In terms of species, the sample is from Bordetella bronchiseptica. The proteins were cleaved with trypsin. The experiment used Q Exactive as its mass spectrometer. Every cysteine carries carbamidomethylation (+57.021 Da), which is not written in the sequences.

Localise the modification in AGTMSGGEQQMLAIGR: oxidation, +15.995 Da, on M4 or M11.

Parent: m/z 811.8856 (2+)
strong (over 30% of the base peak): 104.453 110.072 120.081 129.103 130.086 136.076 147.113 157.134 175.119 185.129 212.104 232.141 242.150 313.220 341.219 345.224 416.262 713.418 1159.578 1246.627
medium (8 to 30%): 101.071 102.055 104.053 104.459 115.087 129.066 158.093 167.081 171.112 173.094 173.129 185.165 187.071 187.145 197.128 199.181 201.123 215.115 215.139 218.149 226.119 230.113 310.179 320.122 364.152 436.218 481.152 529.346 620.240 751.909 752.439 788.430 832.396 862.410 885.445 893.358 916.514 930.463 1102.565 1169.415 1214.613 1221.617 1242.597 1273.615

The ion evidence from y10 at 1102.565, y11 at 1159.578 and y12 at 1246.627 matches a modified M4 and not a modification on M11. Answer: M4 (AGTM[Oxidation]SGGEQQMLAIGR).

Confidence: 99%
Interpreted peaks:
a2 101.071
E immonium 102.055
M immonium 104.053
b2 129.066
y1-NH3 158.093
y1 175.119
b3-H2O 212.104
y2-NH3 215.115
b3 230.113
y2 232.141
internal AIG 242.150
y3 345.224
y4 416.262
y5 529.346
y8 916.514
y10 1102.565
y11 1159.578
y12 1246.627